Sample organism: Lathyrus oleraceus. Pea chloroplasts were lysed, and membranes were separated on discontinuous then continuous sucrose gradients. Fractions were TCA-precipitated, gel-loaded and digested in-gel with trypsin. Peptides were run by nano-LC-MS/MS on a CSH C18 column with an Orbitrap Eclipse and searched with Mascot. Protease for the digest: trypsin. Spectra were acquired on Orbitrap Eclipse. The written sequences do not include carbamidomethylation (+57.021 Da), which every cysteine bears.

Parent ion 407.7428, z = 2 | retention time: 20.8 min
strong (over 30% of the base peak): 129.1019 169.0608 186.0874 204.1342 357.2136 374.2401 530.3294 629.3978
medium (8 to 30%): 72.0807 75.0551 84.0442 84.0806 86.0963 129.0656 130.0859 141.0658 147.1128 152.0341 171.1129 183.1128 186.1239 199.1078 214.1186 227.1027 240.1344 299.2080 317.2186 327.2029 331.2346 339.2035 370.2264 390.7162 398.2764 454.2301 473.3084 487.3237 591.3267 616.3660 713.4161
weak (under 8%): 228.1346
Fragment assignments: 147.11 (y1 +K); 204.13 (y2 +G); 317.22 (y3 +L); 374.24 (y4 +G); 473.31 (y5 +V); 530.33 (y6 +G); 629.40 (y7 +V); 186.09 (b2 +GQ); 129.10 (y1-H2O); 130.09 (y1-NH3); 186.12 (y2-H2O); 299.21 (y3-H2O); 357.21 (y4-NH3); 169.06 (b2-NH3); 171.11 (GL internal); 214.12 (GVG internal); 228.13 (QV internal); 327.20 (GVGL internal); 72.08 (V immonium); 84.04 (Q-NH3 immonium); 84.08 (K-NH3 immonium); 86.10 (L/I immonium)
Peptide: GQVGVGLGK
Confidence: very high
Modified residues: none
Chemical formula: C35H63N11O11
Theoretical neutral mass: 813.4709 Da
Mass error: +0.2 ppm
Share of listed intensity explained: 75%
Organism: Pisum sativum
Measured neutral mass: 813.471 Da
Order not shown by the fragments: G1-Q2
Apparently also in the isolation window: TPEGVALK/2 at m/z 407.74, with 199.11 (b2); 331.23 (y3); 487.32 (y5); 616.37 (y6); 713.42 (y7)